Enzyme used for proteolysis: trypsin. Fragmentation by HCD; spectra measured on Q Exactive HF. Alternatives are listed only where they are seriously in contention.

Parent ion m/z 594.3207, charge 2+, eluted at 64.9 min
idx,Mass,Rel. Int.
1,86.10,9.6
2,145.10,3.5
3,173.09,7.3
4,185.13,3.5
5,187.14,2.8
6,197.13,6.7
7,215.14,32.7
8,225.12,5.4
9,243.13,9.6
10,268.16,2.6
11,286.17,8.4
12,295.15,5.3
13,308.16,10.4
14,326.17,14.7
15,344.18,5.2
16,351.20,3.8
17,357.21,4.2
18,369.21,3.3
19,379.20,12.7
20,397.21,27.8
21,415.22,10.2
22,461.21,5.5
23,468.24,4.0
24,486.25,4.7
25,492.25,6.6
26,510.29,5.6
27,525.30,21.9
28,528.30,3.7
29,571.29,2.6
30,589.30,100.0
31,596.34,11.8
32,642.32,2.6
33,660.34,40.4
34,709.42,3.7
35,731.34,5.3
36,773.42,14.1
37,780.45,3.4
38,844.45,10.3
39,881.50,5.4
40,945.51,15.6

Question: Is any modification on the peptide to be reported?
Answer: Affirmative: oxidation on M10.

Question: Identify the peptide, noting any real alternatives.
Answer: {"EITALAPPTM(+15.99)K": "secure, 99%"}

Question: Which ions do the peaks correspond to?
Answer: imm(L/I) = 86.10, int. TA-CO = 145.10, int. TA = 173.09, int. AL = 185.13, a2 = 215.14, b2-H2O = 225.12, b2 = 243.13, int. ITA-H2O = 268.16, int. ITA = 286.17, y5++ = 295.15, b3-H2O = 326.17, b3 = 344.18, int. TALA = 357.21, b4-H2O = 397.21, b4 = 415.22, y4 = 492.25, b5-H2O = 510.29, y5-CH4SO = 525.30, b5 = 528.30, y5-H2O = 571.29, y5 = 589.30, y6-CH4SO = 596.34, y6-H2O = 642.32, y6 = 660.34, y7-CH4SO = 709.42, y7 = 773.42, y8-CH4SO = 780.45, y8 = 844.45, y9 = 945.51

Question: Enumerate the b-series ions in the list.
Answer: b2, b3, b4 and b5.

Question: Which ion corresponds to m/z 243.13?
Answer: m/z 243.13 is assigned as b2, that is, the first 2 residues (EI), charge 1+.

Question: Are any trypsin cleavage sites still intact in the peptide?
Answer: The peptide contains none.

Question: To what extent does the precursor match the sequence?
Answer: From the calculated m/z, 594.3207, an error of +0.1 ppm follows.